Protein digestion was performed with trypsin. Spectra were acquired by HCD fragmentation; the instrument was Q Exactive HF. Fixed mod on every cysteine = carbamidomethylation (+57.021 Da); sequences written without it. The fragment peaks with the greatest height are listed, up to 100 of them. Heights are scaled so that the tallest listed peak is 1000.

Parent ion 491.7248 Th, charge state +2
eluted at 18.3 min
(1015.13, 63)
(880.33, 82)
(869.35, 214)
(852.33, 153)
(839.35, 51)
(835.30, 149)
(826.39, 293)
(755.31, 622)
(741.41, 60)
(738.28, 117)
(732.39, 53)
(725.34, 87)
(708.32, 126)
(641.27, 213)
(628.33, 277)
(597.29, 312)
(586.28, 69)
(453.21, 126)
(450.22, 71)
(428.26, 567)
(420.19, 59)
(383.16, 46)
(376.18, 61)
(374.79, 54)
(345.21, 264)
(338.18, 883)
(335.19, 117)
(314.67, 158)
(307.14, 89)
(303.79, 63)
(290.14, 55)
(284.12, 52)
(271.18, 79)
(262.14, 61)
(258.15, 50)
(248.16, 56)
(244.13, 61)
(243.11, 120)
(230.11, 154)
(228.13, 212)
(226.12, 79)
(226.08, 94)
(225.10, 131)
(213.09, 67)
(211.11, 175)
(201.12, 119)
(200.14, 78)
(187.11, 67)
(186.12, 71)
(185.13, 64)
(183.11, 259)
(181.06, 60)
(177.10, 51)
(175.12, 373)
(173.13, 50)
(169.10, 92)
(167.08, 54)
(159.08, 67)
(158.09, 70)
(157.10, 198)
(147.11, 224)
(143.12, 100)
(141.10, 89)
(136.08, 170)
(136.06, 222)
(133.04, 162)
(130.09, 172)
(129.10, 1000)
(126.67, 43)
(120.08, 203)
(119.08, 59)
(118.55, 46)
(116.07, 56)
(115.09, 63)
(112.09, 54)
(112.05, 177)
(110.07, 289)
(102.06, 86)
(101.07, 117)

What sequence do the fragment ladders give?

The precursor ion (m/z 491.7248, charge 2+) has a neutral mass of 981.435 Da.

Start at 19.018 (water plus a proton) and follow the y series from the C-terminus:
y1 175.12: +156.10 = R
y2 338.18: +163.06 = Y
y3 453.21: +115.03 = D
y5 641.27: +188.06 = perhaps G + M, or S + T (order unknown)
y6 755.31: +114.04 = N
y7 869.35: +114.04 = N
Subtracting the last y ion from MH+: 113.09 = L/I

Putting the steps together: LNN{188.06}DYR. This is not a full sequence. Any L could be I.

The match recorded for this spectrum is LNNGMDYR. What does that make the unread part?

188.06 = GM (calculated 188.062)
Whole peptide: calculated 981.434 Da, measured 981.435.

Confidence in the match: very high, 99%
Labelled peaks: immonium R-17 at 112.09; immonium Y at 136.08; y1-17 at 158.09; y1 at 175.12; a2 at 200.14; b2-17 at 211.11; b2 at 228.13; y2 at 338.18; y3 at 453.21; y5 at 641.27; y6-17 at 738.28; y6 at 755.31; y7-17 at 852.33; y7 at 869.35